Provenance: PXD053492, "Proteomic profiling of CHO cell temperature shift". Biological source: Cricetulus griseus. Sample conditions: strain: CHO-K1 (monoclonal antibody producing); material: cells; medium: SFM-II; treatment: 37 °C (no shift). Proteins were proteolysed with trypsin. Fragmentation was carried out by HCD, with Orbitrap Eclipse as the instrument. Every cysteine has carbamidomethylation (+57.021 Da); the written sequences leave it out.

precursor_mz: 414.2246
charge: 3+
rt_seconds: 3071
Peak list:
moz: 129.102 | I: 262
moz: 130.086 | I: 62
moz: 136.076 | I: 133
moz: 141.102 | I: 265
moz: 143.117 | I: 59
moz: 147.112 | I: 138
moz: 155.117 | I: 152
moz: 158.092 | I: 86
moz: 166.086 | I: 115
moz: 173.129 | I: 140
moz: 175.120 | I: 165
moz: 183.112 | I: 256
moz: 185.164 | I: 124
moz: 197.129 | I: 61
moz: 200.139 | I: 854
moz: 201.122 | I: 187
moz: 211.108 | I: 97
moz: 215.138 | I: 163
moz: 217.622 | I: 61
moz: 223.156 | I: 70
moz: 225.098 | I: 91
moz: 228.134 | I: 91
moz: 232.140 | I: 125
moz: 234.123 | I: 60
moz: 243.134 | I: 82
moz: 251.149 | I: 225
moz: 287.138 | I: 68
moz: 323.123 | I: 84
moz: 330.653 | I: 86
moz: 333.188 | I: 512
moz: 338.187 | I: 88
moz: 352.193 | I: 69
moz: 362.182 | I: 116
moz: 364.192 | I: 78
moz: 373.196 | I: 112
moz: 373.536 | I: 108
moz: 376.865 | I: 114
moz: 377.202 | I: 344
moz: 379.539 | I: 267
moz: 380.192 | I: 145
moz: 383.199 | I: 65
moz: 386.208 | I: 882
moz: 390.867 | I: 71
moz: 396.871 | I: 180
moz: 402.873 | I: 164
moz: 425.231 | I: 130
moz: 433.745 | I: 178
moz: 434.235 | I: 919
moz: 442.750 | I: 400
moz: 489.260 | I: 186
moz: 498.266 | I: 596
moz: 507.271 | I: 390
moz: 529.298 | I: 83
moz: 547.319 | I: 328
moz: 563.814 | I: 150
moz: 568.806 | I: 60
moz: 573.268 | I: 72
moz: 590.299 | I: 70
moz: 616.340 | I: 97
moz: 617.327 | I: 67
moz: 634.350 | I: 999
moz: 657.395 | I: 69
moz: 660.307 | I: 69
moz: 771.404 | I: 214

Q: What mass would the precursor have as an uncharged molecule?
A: Using (m/z − 1.00728) × 3, the mass is 1239.652 Da.

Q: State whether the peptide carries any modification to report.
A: None.

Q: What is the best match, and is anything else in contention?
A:
1. NLELHSLTTGR (99%)

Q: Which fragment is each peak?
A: 158.09: y1-NH3, 173.13: internal SL-CO, 175.12: y1, 183.11: internal SL-H2O, 197.13: internal LT-H2O, 200.14: a2, 201.12: internal SL, 211.11: b2-NH3, 215.14: internal LT, 217.62: y4++, 223.16: internal LH-CO, 225.10: internal HS, 228.13: b2, 232.14: y2, 243.13: internal LE, 251.15: internal LH, 333.19: y3, 362.18: internal ELH-H2O, 377.20: y7-H2O++, 380.19: internal ELH, 386.21: y7++, 433.75: y8-H2O++, 434.24: y4, 442.75: y8++, 498.27: y9-H2O++, 507.27: y9++, 547.32: y5, 563.81: y10++, 616.34: y6-H2O, 617.33: y6-NH3, 634.35: y6, 771.40: y7

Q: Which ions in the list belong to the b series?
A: b2.

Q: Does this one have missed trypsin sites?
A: No.

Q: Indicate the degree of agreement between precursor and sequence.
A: The error is -4.2 ppm, given a calculated m/z of 414.2263.

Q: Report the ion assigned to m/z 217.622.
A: For m/z 217.622, the assignment is y4++: the last 4 residues (TTGR), charge 2+.